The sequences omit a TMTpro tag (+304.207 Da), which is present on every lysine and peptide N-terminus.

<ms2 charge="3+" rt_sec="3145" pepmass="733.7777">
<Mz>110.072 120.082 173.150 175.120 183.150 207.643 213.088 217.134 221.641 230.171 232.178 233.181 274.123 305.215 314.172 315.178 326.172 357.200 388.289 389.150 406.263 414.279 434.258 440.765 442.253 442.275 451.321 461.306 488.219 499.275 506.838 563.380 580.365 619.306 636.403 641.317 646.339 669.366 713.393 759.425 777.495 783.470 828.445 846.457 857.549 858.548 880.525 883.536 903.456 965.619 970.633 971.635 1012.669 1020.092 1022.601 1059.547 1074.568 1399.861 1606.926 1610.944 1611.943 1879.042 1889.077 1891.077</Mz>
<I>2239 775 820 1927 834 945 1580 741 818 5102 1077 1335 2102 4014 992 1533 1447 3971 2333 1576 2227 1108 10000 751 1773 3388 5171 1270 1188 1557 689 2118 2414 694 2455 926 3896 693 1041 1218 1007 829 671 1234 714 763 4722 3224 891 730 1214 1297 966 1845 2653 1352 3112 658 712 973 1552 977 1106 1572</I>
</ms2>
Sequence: EPDLSLDIKEK
Estimated probability: 0.99
Elemental formula: C80[13C]21H170N16[15N]6O30; Theoretical neutral mass: 2198.2980 Da; Matched intensity: 38%; Cleavages seen: 8 of 10; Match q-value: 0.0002; Source protein: Major urinary protein 3 (Mup3, P04939); Neutral mass: 2198.311 Da; Order not shown by the fragments: P2-D3, L6-D7
Fragment annotation: {"tag ion": 305.22, "int(PDL)": 326.17, "a1": 406.26, "b1": 434.26, "y1": 451.32, "y3²⁺": 506.84, "y4²⁺": 563.38, "y2": 580.37, "int(PDLSLD)": 641.32, "b3": 646.34, "b4": 759.43, "y8²⁺": 777.50, "b5-H2O": 828.45, "b5": 846.46, "y10²⁺": 883.54, "y3": 1012.67, "b7": 1074.57}

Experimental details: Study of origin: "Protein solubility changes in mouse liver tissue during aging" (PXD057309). Source organism: Mus musculus. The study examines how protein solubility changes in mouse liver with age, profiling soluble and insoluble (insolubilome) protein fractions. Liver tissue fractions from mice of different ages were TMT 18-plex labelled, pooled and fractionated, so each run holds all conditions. Conditions of this sample: run type: fraction series; material: liver; fraction: 40. Peptides were produced with trypsin as the protease. Fragmentation was carried out by HCD, with Orbitrap Exploris 480 as the instrument.